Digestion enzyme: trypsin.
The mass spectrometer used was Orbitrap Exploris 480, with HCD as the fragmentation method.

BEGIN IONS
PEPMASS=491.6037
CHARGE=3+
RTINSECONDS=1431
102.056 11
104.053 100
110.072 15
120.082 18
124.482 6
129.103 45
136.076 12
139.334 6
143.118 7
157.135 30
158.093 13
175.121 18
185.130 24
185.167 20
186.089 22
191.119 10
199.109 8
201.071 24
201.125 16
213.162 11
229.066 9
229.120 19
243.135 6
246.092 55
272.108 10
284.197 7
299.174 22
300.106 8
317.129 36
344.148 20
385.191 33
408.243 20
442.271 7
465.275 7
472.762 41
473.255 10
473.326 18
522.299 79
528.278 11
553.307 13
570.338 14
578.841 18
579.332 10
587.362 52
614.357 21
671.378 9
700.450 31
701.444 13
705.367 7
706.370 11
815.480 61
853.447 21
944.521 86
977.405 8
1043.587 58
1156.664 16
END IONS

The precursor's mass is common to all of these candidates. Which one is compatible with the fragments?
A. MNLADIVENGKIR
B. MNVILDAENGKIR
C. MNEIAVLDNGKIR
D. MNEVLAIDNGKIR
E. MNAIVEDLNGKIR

Option E.

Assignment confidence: 0.99
Matched peaks:
imm. E 102.056
imm. M 104.053
internal AI-CO 157.135
y1-NH3+ 158.093
y1+ 175.121
internal AI 185.130
internal IV-CO 185.167
internal NA 186.089
internal VE-CO 201.125
internal IV 213.162
b2-NH3+ 229.066
internal VE 229.120
b2+ 246.092
internal AIV 284.197
internal NAI 299.174
b3-NH3+ 300.106
b3+ 317.129
internal VED 344.148
y7++ 408.243
y8++ 472.762
y4+ 473.326
y9++ 522.299
y5-NH3+ 570.338
y10++ 578.841
y5+ 587.362
y11++ 614.357
y12++ 671.378
y6+ 700.450
y7+ 815.480
y8+ 944.521
y9+ 1043.587
y10+ 1156.664